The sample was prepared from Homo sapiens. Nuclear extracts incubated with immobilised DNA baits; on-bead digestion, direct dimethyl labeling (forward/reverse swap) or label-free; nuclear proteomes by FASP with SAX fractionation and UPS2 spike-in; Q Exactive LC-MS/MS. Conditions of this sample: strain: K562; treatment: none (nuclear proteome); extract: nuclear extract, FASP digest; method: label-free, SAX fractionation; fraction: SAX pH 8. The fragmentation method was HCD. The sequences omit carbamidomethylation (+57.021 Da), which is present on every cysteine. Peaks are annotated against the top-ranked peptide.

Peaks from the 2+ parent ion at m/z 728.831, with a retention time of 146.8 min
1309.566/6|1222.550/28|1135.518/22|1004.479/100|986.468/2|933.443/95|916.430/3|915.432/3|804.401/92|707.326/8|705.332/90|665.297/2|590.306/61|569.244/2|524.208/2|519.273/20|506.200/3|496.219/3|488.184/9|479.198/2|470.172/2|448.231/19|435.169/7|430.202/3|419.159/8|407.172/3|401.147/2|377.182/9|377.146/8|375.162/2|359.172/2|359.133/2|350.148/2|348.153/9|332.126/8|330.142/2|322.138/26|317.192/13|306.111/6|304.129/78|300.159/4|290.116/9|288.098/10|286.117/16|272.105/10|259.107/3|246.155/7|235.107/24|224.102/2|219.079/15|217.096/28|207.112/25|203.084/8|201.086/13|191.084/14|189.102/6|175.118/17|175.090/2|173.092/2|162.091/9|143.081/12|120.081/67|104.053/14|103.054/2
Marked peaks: 1004.479 y10+, 933.443 y9+, 804.401 y8+, 705.332 y7+, 304.129 b3-H2O+, 120.081 F immonium, 590.306 y6+, 217.096 b2-H2O+, 1222.550 y12+, 322.138 b3+, 207.112 a2+, 235.107 b2+, 1135.518 y11+, 519.273 y5+, 448.231 y4+, 175.118 y1+, 219.079 int SM, 191.084 int SM-CO, 104.053 M immonium, 201.086 int AE, 317.192 y3+, 143.081 int AA, 288.098 int SSM-H2O, 272.105 int SMA-H2O, 290.116 int SMA, 377.146 int SSMA, 419.159 int SMAE, 203.084 int MA, 332.126 int MAE, 435.169 b4-H2O+, 246.155 y2+, 306.111 int SSM, 506.200 b5-H2O+, 915.432 y9-H2O+, 175.090 int MA-CO, 986.468 y10-H2O+, 173.092 int AE-CO
Best candidate: FSSMAEVDAAMAAR (very strong)
Calculated mass: 1455.6486 Da
Explained intensity: 89%
Bond coverage: 12 of 13
Source protein: Heterogeneous nuclear ribonucleoproteins A2/B1 (HNRNPA2B1, P22626)
Species: Homo sapiens
Measured neutral mass: 1455.647 Da
Stretches of unproven order: F1-S2